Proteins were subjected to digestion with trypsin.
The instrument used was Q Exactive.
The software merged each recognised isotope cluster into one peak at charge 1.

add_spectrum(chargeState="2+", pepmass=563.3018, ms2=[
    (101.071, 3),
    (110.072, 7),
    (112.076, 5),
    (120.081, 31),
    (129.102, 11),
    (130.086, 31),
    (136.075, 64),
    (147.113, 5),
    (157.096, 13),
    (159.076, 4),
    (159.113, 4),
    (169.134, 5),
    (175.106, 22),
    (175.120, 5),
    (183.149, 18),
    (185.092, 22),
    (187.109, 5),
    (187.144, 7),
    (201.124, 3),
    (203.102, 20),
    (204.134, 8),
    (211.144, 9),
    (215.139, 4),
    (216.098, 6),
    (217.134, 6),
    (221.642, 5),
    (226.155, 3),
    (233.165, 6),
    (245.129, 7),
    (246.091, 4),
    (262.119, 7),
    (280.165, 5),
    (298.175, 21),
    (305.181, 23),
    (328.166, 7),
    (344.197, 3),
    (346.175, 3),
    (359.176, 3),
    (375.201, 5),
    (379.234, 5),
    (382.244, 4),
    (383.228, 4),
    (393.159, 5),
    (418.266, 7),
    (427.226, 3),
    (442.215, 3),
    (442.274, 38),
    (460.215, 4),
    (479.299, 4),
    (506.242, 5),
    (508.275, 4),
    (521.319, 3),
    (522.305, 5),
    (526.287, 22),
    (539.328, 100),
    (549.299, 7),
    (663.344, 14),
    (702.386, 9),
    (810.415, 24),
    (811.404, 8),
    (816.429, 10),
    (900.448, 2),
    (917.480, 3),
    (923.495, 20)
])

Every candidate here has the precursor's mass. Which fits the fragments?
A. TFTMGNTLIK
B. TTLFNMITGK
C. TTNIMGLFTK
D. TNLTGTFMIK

Candidate B.

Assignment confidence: secure
Fragment matches: 120.081 = immonium F | 129.102 = y1-H2O | 130.086 = y1-NH3 | 147.113 = y1 | 175.106 = a2 | 185.092 = b2-H2O | 187.109 = y2-NH3 | 203.102 = b2 | 204.134 = y2 | 298.175 = b3-H2O | 305.181 = y3 | 359.176 = int. NMI | 375.201 = int. LFN | 393.159 = int. FNM | 418.266 = y4 | 506.242 = int. LFNM | 549.299 = y5 | 663.344 = y6 | 810.415 = y7 | 923.495 = y8